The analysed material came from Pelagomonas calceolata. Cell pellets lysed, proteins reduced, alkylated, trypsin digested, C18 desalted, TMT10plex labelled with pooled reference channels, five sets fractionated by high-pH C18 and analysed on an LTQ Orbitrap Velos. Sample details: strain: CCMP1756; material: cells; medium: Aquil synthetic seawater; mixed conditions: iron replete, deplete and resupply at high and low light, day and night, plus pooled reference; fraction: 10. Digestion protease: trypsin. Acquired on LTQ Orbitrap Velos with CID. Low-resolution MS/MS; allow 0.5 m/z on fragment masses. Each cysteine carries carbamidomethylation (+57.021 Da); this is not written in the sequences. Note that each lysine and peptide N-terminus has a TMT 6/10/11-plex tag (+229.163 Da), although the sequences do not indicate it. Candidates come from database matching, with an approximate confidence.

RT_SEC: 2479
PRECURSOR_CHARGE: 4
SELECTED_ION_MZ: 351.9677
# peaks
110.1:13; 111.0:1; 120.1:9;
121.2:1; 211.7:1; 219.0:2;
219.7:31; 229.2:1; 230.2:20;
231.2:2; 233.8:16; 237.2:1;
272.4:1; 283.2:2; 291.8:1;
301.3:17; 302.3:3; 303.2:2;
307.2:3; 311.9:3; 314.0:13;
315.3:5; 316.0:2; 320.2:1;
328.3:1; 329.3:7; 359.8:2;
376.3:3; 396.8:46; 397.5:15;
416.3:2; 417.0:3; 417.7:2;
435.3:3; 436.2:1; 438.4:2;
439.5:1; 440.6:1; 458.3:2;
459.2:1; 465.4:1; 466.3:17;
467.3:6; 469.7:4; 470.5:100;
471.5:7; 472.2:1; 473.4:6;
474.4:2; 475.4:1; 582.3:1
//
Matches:
1. VHFYRPK (secure)
Modified residues: only the fixed ones
Theoretical neutral mass: 1403.8443 Da
Explained intensity: 68%
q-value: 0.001
Protein match: Large ribosomal subunit protein uL23 N-terminal domain-containing protein (PCAL00307_LOCUS3447, A0A6U1J6R7)
Protein positions: 28-34
Observed mass: 1403.842 Da
Residues whose order the peaks leave open: none
What each peak is: 470.5 -> y5^2+, 396.8 -> y4^2+, 301.3 -> a1, 466.3 -> b2, 233.8 -> b2^2+, 314.0 -> y5^3+, 110.1 -> immonium H, 120.1 -> immonium F, 329.3 -> b1, 473.4 -> y2, 467.3 -> b2 M+1, 315.3 -> y3^2+, 307.2 -> b3^2+, 376.3 -> y1, 359.8 -> y6^3+, 474.4 -> y2 M+1